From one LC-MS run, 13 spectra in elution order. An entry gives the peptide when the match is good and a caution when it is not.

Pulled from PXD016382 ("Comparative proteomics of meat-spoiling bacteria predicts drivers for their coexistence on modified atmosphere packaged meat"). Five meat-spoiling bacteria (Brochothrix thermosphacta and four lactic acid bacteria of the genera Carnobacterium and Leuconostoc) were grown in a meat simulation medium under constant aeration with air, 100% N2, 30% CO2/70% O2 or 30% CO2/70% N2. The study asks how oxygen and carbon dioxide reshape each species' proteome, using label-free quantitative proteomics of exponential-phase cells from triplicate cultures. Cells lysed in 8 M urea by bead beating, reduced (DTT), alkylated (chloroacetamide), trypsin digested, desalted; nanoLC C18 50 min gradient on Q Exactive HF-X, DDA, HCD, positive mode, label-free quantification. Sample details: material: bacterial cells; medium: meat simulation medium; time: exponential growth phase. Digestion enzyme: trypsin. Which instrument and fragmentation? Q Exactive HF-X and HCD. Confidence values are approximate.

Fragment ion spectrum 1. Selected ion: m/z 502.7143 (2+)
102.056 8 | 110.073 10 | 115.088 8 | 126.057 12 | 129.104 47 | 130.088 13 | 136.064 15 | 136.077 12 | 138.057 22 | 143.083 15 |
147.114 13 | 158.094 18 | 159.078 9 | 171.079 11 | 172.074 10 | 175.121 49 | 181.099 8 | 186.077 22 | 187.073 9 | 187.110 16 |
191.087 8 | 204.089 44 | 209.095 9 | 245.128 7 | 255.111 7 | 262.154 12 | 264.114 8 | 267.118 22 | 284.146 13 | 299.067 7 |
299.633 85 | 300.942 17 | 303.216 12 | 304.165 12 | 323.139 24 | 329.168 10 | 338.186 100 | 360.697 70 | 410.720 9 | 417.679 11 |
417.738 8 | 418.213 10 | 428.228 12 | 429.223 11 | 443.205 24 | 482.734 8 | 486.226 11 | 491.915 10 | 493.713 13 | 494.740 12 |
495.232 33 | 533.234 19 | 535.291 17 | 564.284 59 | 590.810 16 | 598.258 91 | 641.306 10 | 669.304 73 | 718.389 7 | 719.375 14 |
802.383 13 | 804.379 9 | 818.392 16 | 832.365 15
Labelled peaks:
- 102.056: a1
- 158.094: y1-NH3
- 175.121: y1
- 209.095: b2-H2O
- 267.118: y4++
- 304.165: y2
- 323.139: b3-H2O
- 493.713: p-H2O++
- 533.234: y4
Match: EPNMNDER (0.30); none of these (0.70)
Observed mass: 1003.414 Da

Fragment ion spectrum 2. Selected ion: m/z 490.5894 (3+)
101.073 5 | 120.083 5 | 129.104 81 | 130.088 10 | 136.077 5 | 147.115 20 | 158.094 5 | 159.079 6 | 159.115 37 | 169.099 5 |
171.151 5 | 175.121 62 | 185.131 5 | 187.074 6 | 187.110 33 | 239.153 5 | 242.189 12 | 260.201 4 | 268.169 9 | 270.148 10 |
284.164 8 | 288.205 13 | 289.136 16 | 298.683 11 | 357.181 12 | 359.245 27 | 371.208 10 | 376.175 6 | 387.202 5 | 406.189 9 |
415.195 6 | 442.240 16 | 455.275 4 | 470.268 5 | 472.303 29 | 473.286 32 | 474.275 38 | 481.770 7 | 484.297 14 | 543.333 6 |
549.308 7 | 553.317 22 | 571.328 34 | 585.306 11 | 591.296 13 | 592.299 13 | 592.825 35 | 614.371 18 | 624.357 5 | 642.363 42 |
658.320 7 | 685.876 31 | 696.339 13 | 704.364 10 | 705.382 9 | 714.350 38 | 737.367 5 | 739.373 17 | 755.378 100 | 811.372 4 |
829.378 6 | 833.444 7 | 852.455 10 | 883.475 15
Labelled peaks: none made
Match: none found
Observed mass: 1468.746 Da

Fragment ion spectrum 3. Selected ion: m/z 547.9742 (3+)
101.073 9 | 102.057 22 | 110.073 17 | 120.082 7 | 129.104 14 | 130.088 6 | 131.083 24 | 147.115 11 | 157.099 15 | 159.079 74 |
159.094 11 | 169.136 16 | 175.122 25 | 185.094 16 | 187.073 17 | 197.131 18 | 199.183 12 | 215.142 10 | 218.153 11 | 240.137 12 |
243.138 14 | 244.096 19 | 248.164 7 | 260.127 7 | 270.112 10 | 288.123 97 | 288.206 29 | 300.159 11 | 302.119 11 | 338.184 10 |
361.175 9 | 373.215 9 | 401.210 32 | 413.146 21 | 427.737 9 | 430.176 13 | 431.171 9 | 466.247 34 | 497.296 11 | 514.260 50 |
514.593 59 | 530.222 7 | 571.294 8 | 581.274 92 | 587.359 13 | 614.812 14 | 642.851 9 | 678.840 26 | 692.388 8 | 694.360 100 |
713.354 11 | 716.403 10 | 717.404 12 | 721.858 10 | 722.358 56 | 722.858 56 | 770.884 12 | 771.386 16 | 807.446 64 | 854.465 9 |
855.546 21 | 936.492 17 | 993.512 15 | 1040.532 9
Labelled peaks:
- 101.073: immonium Q
- 102.057: immonium E
- 129.104: y1-H2O
- 130.088: y1-NH3
- 131.083: a2
- 147.115: y1
- 159.079: b2
- 240.137: b3-H2O
- 642.851: y11++
- 692.388: y12++
- 855.546: y7
Match: ASVVDGEQPELQLKK picked at isotope +1 (0.85); none of these (0.15)
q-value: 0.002
Taxon: Leuconostoc gelidum
Observed mass: 1640.901 Da (M+1 peak)

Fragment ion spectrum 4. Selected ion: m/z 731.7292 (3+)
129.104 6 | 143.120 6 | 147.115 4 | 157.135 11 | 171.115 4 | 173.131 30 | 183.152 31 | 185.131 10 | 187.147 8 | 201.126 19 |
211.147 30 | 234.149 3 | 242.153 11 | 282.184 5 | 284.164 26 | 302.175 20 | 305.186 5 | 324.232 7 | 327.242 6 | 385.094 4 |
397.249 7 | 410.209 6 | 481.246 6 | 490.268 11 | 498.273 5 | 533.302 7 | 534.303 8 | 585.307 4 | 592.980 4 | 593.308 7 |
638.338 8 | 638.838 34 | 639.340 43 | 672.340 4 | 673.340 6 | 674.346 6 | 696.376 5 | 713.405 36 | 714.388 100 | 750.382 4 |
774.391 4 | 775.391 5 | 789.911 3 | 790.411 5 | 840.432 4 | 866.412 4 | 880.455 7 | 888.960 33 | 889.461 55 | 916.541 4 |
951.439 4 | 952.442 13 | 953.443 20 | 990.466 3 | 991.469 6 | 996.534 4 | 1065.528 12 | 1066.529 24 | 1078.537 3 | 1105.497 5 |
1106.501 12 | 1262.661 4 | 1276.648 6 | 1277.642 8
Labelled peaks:
- 129.104: y1-H2O
- 147.115: y1
- 173.131: a2
- 201.126: b2
- 284.164: b3-H2O
- 302.175: b3
- 397.249: b4-H2O
- 789.911: y15++
- 790.411: y15++ isotope
- 840.432: y16++
- 880.455: y17-NH3++
- 888.960: y17++
- 889.461: y17++ isotope
- 916.541: y8
- 1262.661: y11
Match: TVTIPTGSTASQMGQTLQNKK picked at isotope +2 (0.90)
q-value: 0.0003
Taxon: Leuconostoc gelidum
Observed mass: 2192.166 Da (M+2 peak)

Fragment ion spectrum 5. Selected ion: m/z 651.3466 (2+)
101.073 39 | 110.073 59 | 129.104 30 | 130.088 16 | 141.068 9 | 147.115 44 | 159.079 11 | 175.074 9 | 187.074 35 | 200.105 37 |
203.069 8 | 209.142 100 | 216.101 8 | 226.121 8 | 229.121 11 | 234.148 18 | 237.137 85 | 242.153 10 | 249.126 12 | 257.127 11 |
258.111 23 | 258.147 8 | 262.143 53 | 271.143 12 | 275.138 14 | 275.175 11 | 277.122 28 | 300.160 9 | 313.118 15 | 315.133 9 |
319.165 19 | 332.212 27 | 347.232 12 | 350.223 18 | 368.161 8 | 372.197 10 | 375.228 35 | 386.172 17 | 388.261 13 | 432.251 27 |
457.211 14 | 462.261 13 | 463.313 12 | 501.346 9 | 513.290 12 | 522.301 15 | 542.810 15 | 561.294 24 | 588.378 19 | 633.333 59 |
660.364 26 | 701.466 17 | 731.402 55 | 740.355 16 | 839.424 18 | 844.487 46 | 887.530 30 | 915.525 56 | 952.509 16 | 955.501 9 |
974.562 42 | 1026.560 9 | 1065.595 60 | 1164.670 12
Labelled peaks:
- 101.073: immonium Q
- 129.104: y1-H2O
- 130.088: y1-NH3
- 147.115: y1
- 159.079: a2
- 187.074: b2
- 258.111: b3
- 262.143: y2
- 271.143: int(AQA)
- 300.160: int(AVE)
- 315.133: int(DAQ)
- 319.165: y3
- 368.161: b4-H2O
- 386.172: b4
- 432.251: y4
- 457.211: b5
- 513.290: y10-H2O++
- 522.301: y10++
- 561.294: y5
- 660.364: y6
- 731.402: y7
- 844.487: y8
- 915.525: y9
- 1026.560: y10-NH3
Match: ADAQALAVELGDK picked at isotope +1 (0.99)
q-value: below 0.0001
Observed mass: 1300.679 Da (M+1 peak)

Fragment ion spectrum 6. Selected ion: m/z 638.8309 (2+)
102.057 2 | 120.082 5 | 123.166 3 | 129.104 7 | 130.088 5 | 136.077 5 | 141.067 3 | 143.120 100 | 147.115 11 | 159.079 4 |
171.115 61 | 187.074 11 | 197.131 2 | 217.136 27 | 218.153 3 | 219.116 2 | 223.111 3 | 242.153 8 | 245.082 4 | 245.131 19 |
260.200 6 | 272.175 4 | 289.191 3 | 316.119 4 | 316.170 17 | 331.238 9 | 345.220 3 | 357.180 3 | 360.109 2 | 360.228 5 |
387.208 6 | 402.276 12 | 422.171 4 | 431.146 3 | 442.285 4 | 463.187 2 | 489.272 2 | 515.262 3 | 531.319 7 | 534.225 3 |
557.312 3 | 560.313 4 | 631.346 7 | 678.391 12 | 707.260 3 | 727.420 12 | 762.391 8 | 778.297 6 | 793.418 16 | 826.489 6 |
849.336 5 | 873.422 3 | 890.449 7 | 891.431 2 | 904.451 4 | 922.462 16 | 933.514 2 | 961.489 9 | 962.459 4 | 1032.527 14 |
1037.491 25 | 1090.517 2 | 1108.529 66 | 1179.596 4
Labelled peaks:
- 102.057: immonium E
- 120.082: immonium F
- 129.104: y1-H2O
- 130.088: y1-NH3
- 147.115: y1
- 217.136: a2
- 218.153: y2
- 245.131: b2
- 289.191: y3
- 316.170: b3
- 360.228: y4
- 387.208: b4
- 489.272: y5
- 515.262: b5
- 560.313: y6
- 631.346: y7
- 762.391: y8
- 873.422: y9-NH3
- 890.449: y9
- 961.489: y10
- 1032.527: y11
- 1179.596: y12
Match: PFAAQMAAEAAAK (0.99)
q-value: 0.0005
Taxon: Leuconostoc gelidum
Observed mass: 1275.647 Da

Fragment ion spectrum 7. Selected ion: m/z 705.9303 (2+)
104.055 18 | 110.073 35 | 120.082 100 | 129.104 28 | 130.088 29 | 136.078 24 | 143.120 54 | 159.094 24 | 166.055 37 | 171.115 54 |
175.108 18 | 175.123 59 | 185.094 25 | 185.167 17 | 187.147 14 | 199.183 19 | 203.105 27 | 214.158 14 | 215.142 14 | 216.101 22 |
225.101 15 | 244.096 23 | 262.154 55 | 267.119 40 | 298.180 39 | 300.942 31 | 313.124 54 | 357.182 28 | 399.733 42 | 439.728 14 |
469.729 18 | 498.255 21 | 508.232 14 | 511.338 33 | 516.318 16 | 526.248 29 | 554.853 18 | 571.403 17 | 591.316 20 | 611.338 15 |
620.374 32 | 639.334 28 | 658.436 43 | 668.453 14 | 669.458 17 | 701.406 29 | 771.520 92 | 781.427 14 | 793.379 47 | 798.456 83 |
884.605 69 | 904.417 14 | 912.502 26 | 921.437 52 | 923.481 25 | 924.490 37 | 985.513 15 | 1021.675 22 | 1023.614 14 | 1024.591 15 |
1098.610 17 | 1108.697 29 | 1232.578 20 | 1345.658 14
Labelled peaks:
- 104.055: immonium M
- 110.073: immonium H
- 143.120: a2
- 171.115: b2
- 175.123: y1
- 498.255: a5
- 511.338: y9++
- 526.248: b5
- 554.853: y10++
- 571.403: y5
- 611.338: a6
- 620.374: y11++
- 639.334: b6
- 658.436: y6
- 771.520: y7
- 884.605: y8
- 1021.675: y9
- 1108.697: y10
Match: AVMSHIISGLLIR picked at isotope +1 (0.99)
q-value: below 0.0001
Observed mass: 1409.846 Da (M+1 peak)

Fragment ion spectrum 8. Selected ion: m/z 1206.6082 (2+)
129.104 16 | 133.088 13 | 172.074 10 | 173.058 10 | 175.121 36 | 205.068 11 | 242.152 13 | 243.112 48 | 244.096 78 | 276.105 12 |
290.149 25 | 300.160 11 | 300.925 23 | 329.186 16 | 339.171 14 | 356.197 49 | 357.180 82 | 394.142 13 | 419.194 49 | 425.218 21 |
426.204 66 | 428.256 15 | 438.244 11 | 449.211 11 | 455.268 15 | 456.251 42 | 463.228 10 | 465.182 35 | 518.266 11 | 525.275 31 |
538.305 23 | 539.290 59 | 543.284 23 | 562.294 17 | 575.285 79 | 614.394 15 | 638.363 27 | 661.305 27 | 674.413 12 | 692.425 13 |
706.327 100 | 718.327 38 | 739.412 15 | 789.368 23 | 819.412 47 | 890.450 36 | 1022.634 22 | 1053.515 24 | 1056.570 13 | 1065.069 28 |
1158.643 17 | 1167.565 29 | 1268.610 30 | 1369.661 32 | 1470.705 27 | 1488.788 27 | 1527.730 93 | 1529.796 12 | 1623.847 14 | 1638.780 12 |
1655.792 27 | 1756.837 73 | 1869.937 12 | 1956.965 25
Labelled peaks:
- 173.058: b2
- 175.121: y1
- 242.152: int(GAL)
- 244.096: b3
- 290.149: y2
- 329.186: a4
- 339.171: b4-H2O
- 357.180: b4
- 419.194: y3
- 428.256: a5
- 438.244: b5-H2O
- 456.251: b5
- 518.266: y4
- 525.275: b6-H2O
- 543.284: b6
- 575.285: y5
- 638.363: b7-H2O
- 706.327: y6
- 739.412: b8-H2O
- 819.412: y7
- 890.450: y8
- 1053.515: y9
- 1167.565: y10
- 1268.610: y11
- 1369.661: y12
- 1470.705: y13
- 1527.730: y14
- 1655.792: y15
- 1756.837: y16
- 1869.937: y17
- 1956.965: y18
Match: N[+0.9840]GALVSITQGTTTNYAIMGVEDR (0.95)
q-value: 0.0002
Observed mass: 2411.202 Da

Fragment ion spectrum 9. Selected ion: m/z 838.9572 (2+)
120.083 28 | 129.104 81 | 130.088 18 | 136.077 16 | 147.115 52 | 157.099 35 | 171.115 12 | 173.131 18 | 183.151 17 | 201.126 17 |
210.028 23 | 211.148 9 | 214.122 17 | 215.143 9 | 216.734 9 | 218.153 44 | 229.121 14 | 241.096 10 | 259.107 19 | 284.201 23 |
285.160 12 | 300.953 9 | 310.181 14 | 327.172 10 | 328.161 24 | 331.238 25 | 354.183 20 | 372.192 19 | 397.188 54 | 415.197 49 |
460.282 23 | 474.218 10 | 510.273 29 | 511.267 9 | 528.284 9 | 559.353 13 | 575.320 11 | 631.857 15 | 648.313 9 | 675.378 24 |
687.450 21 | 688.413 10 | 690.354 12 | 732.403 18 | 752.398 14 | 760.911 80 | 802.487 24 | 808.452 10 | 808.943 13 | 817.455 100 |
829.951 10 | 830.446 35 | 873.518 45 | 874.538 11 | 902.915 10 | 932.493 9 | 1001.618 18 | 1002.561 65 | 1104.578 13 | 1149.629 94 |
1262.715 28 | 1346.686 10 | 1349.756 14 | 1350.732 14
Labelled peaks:
- 120.083: immonium F
- 129.104: a1
- 130.088: y1-NH3
- 147.115: y1
- 157.099: b1
- 201.126: y2-NH3
- 214.122: b2
- 218.153: y2
- 229.121: int(VE)
- 241.096: int(GNS-H2O)
- 259.107: int(GNS)
- 331.238: y3
- 372.192: int(GNSL)
- 397.188: b4-H2O
- 415.197: b4
- 460.282: y4
- 510.273: b5-H2O
- 528.284: b5
- 559.353: y5
- 575.320: y10++
- 631.857: y11++
- 675.378: y12++
- 687.450: y6
- 732.403: y13++
- 752.398: y14-NH3++
- 760.911: y14++
- 829.951: p-H2O++
- 830.446: p-NH3++
- 873.518: y8
- 1002.561: y9
- 1149.629: y10
- 1262.715: y11
- 1346.686: b12
- 1349.756: y12
Match: [+43.0058]-IGNSLFEADKVELAK (0.90)
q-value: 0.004
Observed mass: 1675.900 Da

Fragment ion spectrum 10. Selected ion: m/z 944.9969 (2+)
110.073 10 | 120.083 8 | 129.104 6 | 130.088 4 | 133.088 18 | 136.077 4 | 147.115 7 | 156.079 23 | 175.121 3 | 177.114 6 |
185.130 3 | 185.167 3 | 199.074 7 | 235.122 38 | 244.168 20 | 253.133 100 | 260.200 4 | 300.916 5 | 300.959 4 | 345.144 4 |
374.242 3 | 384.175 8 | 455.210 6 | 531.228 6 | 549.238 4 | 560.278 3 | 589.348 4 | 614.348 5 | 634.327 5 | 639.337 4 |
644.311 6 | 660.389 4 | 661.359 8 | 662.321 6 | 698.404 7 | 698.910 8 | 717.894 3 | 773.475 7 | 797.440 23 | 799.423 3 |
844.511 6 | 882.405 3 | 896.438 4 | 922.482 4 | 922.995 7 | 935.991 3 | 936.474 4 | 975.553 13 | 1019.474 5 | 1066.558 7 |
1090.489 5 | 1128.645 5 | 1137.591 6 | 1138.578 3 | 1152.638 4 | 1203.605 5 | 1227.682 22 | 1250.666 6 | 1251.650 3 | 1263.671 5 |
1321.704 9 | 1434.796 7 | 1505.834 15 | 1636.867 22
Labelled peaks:
- 110.073: immonium H
- 120.083: immonium F
- 156.079: y1
- 185.130: int(LA)
- 235.122: y2-H2O
- 253.133: y2
- 345.144: b4
- 384.175: y3
- 455.210: y4
- 531.228: b6-H2O
- 549.238: b6
- 614.348: y12++
- 634.327: a7
- 639.337: y6
- 644.311: b7-H2O
- 661.359: b14++
- 662.321: b7
- 717.894: b15++
- 896.438: b9
- 935.991: p-H2O++
- 1066.558: b11
- 1137.591: b12
- 1227.682: y12
- 1250.666: b13
- 1321.704: b14
- 1434.796: b15
- 1505.834: b16
- 1636.867: b17
Match: TGGEFGLPHGLAIAIAMPH (0.99)
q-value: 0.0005
Taxon: Leuconostoc gelidum
Observed mass: 1887.979 Da

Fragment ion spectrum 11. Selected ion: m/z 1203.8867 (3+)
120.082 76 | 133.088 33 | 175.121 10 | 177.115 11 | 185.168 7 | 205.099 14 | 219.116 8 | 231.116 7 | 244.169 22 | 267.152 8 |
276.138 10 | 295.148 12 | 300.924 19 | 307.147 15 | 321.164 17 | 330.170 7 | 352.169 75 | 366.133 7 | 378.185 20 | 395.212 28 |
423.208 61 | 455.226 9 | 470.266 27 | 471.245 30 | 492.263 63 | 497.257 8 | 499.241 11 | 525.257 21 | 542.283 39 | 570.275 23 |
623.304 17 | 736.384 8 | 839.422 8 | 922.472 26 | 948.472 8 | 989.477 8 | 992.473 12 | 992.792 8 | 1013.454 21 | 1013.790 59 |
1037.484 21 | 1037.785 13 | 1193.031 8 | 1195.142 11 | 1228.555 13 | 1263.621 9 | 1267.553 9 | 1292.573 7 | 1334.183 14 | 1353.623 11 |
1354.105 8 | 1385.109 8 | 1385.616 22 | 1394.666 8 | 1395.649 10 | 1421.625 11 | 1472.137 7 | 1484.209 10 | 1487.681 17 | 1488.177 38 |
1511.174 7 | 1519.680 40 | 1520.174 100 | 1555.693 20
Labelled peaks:
- 120.082: immonium F
- 175.121: y1
- 205.099: b2
- 321.164: y2-NH3
- 352.169: b3
- 378.185: y3-NH3
- 395.212: y3
- 423.208: int(GFFA)
- 455.226: int(PTAGQ)
- 471.245: a4
- 492.263: y4
- 499.241: b4
- 542.283: a5
- 570.275: b5
- 623.304: y5
- 736.384: y6
- 839.422: b8
- 922.472: y7
- 1037.484: y8
- 1228.555: b23++
- 1267.553: y10
- 1292.573: y22++
- 1385.109: y24++
- 1385.616: y24++ isotope
- 1395.649: y11
- 1487.681: y27-CH4SO++
- 1488.177: y27-CH4SO++ isotope
- 1511.174: y27-NH3++
- 1519.680: y27++
- 1520.174: y27++ isotope
Match: FGFFAPTAGQEASQM[+15.9949]ASSYAFKN[+0.9840]DDWLMPGYR picked at isotope +2 (0.90)
Taxon: Leuconostoc gelidum
Observed mass: 3608.638 Da (M+2 peak)

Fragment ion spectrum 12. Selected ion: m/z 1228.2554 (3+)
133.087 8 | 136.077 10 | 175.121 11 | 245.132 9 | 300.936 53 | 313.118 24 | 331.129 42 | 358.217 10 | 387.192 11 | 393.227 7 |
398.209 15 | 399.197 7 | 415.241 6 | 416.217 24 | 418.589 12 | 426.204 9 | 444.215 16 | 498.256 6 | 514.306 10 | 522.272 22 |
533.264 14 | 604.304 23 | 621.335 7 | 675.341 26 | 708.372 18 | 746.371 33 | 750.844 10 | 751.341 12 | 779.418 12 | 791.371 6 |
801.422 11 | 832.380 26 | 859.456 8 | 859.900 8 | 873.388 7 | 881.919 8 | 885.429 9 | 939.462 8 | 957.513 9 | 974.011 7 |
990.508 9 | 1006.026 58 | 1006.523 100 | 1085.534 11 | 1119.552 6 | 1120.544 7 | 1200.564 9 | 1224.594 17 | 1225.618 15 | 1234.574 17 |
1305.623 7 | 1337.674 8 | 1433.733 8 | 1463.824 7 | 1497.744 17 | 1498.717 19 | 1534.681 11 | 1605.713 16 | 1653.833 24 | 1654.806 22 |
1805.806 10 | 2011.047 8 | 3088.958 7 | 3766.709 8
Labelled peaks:
- 136.077: immonium Y
- 387.192: y3-H2O
- 533.264: y4
- 604.304: y5
- 675.341: y6
- 746.371: y7
- 750.844: b13++
- 751.341: b13++ isotope
- 832.380: b14++
- 859.456: y8
- 859.900: y16++
- 873.388: b15-NH3++
- 881.919: b15++
- 885.429: b7
- 990.508: y9
- 1085.534: b9
- 1119.552: y10
- 1200.564: b10
- 1234.574: y11
- 1305.623: y12
- 1534.681: y14
- 1605.713: y15
- 1805.806: y17
Match: LYNHDEITVDGENYVISLADNADEMIAAAQEEK picked at isotope +2 (0.99)
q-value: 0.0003
Observed mass: 3681.744 Da (M+2 peak)

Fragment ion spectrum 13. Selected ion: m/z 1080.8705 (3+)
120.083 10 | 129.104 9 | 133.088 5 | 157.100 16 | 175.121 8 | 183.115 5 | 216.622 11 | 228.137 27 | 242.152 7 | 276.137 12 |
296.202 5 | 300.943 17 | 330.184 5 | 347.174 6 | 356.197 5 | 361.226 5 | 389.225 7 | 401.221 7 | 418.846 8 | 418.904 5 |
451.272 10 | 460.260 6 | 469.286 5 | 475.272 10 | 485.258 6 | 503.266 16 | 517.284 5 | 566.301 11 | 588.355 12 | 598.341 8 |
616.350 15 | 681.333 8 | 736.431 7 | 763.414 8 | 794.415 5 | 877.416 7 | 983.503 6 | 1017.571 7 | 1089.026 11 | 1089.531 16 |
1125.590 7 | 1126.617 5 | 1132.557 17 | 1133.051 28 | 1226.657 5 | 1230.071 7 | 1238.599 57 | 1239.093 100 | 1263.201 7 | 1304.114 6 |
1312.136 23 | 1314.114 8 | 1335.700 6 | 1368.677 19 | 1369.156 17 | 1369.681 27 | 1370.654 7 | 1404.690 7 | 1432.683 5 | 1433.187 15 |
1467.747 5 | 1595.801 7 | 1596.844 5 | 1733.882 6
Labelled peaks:
- 120.083: immonium F
- 129.104: a2
- 157.100: b2
- 175.121: y1
- 228.137: b3
- 242.152: int(GAL)
- 276.137: int(AFG)
- 347.174: int(AFGA)
- 389.225: int(FGAL)
- 451.272: y3
- 475.272: a6
- 485.258: b6-H2O
- 503.266: b6
- 566.301: y4
- 588.355: a7
- 598.341: b7-H2O
- 616.350: b7
- 681.333: y5
- 763.414: b8
- 794.415: y6
- 877.416: b17-H2O++
- 983.503: y16++
- 1089.531: y18++
- 1125.590: y9
- 1133.051: y19++
- 1230.071: y21-H2O++
- 1239.093: y21++
- 1304.114: y22-NH3++
- 1369.156: y23++
- 1369.681: y11
- 1404.690: y24++
- 1433.187: y25++
- 1733.882: y14
Match: GVAFGALFPDSPDTMHQVN[+0.9840]EFALLDDLYR picked at isotope +1 (0.50); GVAFGALFPDSPDTMHQVNEFALLDDLYR picked at isotope +2 (0.25); GVAFGALFPDSPDTMHQ[+0.9840]VNEFALLDDLYR picked at isotope +1 (0.15)
Deamidation and a 13C precursor both add about 1 Da.
Observed mass: 3239.590 Da (M+1 peak)